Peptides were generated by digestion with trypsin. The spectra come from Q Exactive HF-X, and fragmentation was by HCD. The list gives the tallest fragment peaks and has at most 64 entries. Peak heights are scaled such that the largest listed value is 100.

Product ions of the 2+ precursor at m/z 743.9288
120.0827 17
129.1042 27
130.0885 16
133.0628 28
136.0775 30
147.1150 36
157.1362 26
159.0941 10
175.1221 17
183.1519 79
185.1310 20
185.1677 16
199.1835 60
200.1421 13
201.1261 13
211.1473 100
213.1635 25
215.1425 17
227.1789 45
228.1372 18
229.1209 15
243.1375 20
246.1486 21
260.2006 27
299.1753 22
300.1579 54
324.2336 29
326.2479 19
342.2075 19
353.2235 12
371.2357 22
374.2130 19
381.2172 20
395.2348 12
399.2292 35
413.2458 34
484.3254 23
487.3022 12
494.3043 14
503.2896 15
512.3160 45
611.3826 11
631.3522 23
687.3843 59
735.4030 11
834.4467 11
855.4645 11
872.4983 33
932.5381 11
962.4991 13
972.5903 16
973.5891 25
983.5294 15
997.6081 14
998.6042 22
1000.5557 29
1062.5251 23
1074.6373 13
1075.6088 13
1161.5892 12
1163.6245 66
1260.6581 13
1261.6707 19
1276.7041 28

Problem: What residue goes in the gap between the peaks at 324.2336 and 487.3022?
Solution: Difference 163.0686, in line with tyrosine (Y) (residue mass 163.0633).

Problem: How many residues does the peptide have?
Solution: Peptide length = 12 residues.

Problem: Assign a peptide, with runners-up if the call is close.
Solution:
1) LPIYQQIQNEIK: 99%

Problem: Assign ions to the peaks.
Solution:
211.1473: b2
183.1519: a2
1163.6245: y9
687.3843: y11++
147.1150: y1
872.4983: y7
136.0775: immonium Y
324.2336: b3
1000.5557: y8
1276.7041: y10
260.2006: y2
129.1042: y1-H2O
631.3522: y5
371.2357: y3-H2O
374.2130: internal PIY
130.0885: y1-NH3
503.2896: y4
983.5294: y8-NH3
487.3022: b4
855.4645: y7-NH3
Probable co-eluting peptide: IIDAIQTEC(cam)LLAK, charge 2, m/z 744.42; its peaks: b2 227.1789, b3 342.2075, b4 413.2458, y7 834.4467, y11 1261.6707